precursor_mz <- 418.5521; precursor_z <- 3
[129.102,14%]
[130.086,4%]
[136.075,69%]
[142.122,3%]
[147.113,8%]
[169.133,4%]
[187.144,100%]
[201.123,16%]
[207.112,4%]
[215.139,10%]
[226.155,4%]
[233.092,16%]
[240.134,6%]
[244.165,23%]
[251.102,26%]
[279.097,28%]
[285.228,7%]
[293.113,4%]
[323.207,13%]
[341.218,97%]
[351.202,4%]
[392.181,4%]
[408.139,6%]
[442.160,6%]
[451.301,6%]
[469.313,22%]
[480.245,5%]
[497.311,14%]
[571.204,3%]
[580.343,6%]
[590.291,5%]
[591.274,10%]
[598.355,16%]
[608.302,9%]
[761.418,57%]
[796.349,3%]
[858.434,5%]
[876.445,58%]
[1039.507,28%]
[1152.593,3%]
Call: TLYDYEKPPK, very strong, 99%
Modifications: none
Theoretical neutral mass: 1252.6340 Da
Mass error: +0.4 ppm
Share of listed intensity explained: 85%
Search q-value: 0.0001
Order not fixed by the main ion series: none
Labelled peaks:
| m/z | ion |
|---|---|
| 129.102 | y1-H2O |
| 130.086 | y1-NH3 |
| 136.075 | immonium Y |
| 147.113 | y1 |
| 187.144 | a2 |
| 215.139 | b2 |
| 226.155 | y2-H2O |
| 244.165 | y2 |
| 251.102 | internal YD-CO |
| 279.097 | internal YD |
| 293.113 | internal YE |
| 323.207 | y3-H2O |
| 341.218 | y3 |
| 392.181 | internal LYD |
| 408.139 | internal DYE |
| 442.160 | internal YDY |
| 451.301 | y4-H2O |
| 469.313 | y4 |
| 571.204 | internal YDYE |
| 580.343 | y5-H2O |
| 598.355 | y5 |
| 761.418 | y6 |
| 858.434 | y7-H2O |
| 876.445 | y7 |
| 1039.507 | y8 |
| 1152.593 | y9 |

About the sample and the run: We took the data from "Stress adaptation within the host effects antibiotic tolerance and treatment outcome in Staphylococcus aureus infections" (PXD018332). Organism: Staphylococcus aureus. Recorded for this sample: extract: insoluble protein fraction, trypsin digest. Proteolysis: trypsin. Instrument = Q Exactive.